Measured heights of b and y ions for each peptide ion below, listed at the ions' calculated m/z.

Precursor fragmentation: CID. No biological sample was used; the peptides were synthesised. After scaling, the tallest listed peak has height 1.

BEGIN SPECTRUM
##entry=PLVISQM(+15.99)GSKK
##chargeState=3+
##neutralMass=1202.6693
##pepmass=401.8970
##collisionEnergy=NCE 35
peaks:
[147.113, 0.030] = y1
[210.134, 0.010] = y4 2+
[211.144, 0.210] = b2
[275.208, 0.010] = y2
[283.652, 0.040] = y5 2+
[310.213, 0.140] = b3
[347.681, 0.020] = y6 2+
[362.240, 0.010] = y3
[391.197, 0.130] = y7 2+
[419.261, 0.120] = y4
[423.297, 0.060] = b4
[447.739, 0.210] = y8 2+
[497.273, 1.000] = y9 2+
[510.329, 0.060] = b5
[553.816, 0.520] = y10 2+
[566.297, 0.100] = y5
[638.387, 0.050] = b6
[781.387, 0.060] = y7
END SPECTRUM

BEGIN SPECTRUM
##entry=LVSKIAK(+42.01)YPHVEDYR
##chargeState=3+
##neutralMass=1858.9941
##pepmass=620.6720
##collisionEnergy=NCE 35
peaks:
[213.160, 0.010] = b2
[214.647, 0.010] = b4 2+
[338.182, 0.540] = y2
[409.693, 0.010] = y6 2+
[428.287, 0.020] = b4
[458.220, 0.030] = y7 2+
[539.751, 0.020] = y8 2+
[541.371, 0.040] = b5
[582.252, 0.030] = y4
[590.348, 0.040] = b10 2+
[612.408, 0.060] = b6
[639.882, 0.020] = b11 2+
[660.323, 0.120] = y10 2+
[681.320, 0.030] = y5
[704.403, 0.010] = b12 2+
[716.865, 0.160] = y11 2+
[761.917, 1.000] = b13 2+
[780.912, 0.030] = y12 2+
[782.513, 0.030] = b7
[818.379, 0.010] = y6
[824.428, 0.190] = y13 2+
[843.448, 0.030] = b14 2+
[915.432, 0.050] = y7
[945.577, 0.050] = b8
[1078.495, 0.010] = y8
END SPECTRUM

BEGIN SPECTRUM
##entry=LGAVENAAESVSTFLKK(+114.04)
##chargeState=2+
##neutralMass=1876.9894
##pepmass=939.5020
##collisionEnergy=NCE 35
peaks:
[341.218, 0.040] = b4
[389.251, 0.330] = y2
[470.261, 0.060] = b5
[502.335, 0.220] = y3
[512.295, 0.020] = y8 2+
[584.304, 0.020] = b6
[612.335, 0.030] = y10 2+
[649.403, 0.290] = y4
[655.341, 0.100] = b7
[704.875, 0.020] = y12 2+
[726.378, 0.080] = b8
[750.451, 0.270] = y5
[769.396, 0.090] = y13 2+
[809.428, 0.050] = b16 2+
[818.931, 0.150] = y14 2+
[837.483, 1.000] = y6
[854.449, 0.130] = y15 2+
[855.421, 0.200] = b9
[882.960, 0.310] = y16 2+
[942.453, 0.010] = b10
[1023.583, 0.790] = y8
[1041.521, 0.080] = b11
[1128.553, 0.050] = b12
[1152.626, 0.420] = y9
[1223.663, 0.570] = y10
[1229.601, 0.030] = b13
[1294.700, 0.240] = y11
[1376.669, 0.070] = b14
[1408.743, 0.310] = y12
[1489.753, 0.110] = b15
[1537.786, 0.210] = y13
[1617.848, 0.120] = b16
[1636.854, 0.010] = y14
END SPECTRUM